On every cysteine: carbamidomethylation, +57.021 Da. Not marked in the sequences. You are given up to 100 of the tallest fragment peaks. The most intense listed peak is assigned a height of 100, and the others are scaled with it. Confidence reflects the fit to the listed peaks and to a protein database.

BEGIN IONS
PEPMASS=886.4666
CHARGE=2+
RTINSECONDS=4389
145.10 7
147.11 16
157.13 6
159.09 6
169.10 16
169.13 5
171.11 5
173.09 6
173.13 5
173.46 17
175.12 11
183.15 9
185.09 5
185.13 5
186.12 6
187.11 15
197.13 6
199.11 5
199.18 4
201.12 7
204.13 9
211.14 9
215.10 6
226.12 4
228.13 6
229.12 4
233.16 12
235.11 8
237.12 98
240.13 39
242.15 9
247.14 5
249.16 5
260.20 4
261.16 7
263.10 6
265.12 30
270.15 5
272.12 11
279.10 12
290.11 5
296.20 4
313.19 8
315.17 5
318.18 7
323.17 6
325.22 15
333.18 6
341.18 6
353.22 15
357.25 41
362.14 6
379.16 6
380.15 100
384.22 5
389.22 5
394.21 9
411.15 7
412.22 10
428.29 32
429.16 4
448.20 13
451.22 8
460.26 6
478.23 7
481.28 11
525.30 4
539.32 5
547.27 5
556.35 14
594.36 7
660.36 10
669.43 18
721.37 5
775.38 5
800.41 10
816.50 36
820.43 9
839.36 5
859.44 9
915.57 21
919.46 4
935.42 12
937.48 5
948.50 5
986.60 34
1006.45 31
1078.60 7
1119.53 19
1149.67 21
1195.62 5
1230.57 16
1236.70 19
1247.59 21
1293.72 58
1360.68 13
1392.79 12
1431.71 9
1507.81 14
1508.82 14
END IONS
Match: TAPAAIKIACDLVDEGK
Chance of being right: 99%
Mods: only the fixed ones
Calculated monoisotopic mass: 1770.9186 Da
Precursor error: +0.0 ppm
Neutral mass: 1770.919 Da
Stretches of unproven order: T1-A2
Assigned peaks: 147.11 y1, 204.13 y2, 333.18 y3, 448.20 y4, 547.27 y5, 660.36 y6, 775.38 y7, 935.42 y8, 1006.45 y9, 1119.53 y10, 173.09 b2, 270.15 b3, 341.18 b4, 412.22 b5, 525.30 b6, 186.12 y2-H2O, 187.11 y2-NH3, 315.17 y3-H2O, 323.17 b4-H2O, 394.21 b5-H2O, 145.10 a2, 242.15 a3, 313.19 a4, 384.22 a5

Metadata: Sample details: organism: mouse gut microbiome with Escherichia coli spike-in; material: feces peptides spiked with E. coli peptides; treatment: 13C-labeled E. coli peptide spike-in; dose: 2 atom% 13C. Protease: trypsin. The spectra come from Orbitrap Fusion, and fragmentation was by HCD.